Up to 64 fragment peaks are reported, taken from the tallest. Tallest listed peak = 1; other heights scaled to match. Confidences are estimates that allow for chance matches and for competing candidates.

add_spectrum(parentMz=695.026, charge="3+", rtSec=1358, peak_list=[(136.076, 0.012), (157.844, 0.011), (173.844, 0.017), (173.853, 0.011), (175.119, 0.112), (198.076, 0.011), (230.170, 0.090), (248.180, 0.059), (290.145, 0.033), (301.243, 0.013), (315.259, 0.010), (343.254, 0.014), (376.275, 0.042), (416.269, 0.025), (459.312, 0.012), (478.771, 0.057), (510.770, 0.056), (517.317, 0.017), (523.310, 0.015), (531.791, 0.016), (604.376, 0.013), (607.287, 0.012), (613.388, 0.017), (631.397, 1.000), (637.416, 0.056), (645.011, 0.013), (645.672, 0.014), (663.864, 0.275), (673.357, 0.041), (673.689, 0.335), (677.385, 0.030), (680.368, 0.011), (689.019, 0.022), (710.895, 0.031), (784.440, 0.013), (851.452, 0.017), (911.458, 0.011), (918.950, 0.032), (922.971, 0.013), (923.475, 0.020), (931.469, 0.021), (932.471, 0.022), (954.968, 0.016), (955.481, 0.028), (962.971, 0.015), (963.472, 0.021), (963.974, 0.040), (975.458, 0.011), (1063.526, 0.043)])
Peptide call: (+229.16)-ISSGYNPDK(+229.16)PM(+15.99)EDR 0.65
Peak annotations: 175.119 [y1] | 290.145 [y2] | 510.770 [y6++] | 343.254 [b1] | 517.317 [b3] | 851.452 [b6] | 1063.526 [b8] | 710.895 [b9++] | 954.968 [b13++] | 478.771 [y6-CH4SO++] | 931.469 [b7-NH3] | 315.259 [a1] | 673.689 [precursor-CH4SO+++] | 689.019 [precursor-H2O+++] | 136.076 [Imm-Y] | 230.170 [tag ion] | 932.471 [b7-NH3 isotope]

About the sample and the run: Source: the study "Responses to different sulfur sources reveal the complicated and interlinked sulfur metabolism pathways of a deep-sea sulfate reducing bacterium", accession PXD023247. Sampled organism(s): Oceanidesulfovibrio marinus. Experimental condition: run type: fraction series; strain: CS1; material: cells. The enzyme used for digestion was trypsin. These are HCD spectra acquired on Q Exactive Plus.